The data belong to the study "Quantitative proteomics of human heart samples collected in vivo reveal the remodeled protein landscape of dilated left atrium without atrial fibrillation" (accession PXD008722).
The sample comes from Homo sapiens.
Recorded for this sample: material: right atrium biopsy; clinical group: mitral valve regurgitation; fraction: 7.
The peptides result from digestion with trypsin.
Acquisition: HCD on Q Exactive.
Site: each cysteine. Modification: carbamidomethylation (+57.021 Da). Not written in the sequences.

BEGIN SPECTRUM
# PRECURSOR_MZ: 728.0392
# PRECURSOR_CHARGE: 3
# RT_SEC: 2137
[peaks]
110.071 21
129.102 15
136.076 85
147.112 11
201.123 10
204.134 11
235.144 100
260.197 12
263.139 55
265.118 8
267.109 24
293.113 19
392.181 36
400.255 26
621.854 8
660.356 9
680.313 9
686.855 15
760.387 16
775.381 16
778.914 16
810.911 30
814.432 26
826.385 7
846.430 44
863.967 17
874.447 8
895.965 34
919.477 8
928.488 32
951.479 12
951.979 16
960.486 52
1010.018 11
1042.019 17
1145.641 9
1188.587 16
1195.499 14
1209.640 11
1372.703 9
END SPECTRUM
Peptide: VYEVATFYTM[Oxidation]YNRKPVGK (confidence 0.99)
Elemental formula: C101H152N24O28S
Error: +1.3 ppm
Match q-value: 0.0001
Protein match: NADH dehydrogenase [ubiquinone] flavoprotein 2, mitochondrial (NDUFV2, P19404)
Position in protein: 112-129
Neutral mass: 2181.096 Da
Order not fixed by the main ion series: T9-K14, P15-V16
Identified fragments: y1-H2O+ at 129.102; imm. Y at 136.076; y1+ at 147.112; y2+ at 204.134; a2+ at 235.144; b2+ at 263.139; int. YT at 265.118; int. YE at 293.113; b3+ at 392.181; y4+ at 400.255; y11++ at 686.855; y12++ at 760.387; y13-CH4SO++ at 778.914; y13++ at 810.911; y14-CH4SO++ at 814.432; y14++ at 846.430; y15-CH4SO++ at 863.967; y15++ at 895.965; y16-CH4SO++ at 928.488; y16-H2O++ at 951.479; y16-NH3++ at 951.979; y16++ at 960.486; y17-CH4SO++ at 1010.018; y17++ at 1042.019; y10-CH4SO+ at 1145.641; y10+ at 1209.640; y11+ at 1372.703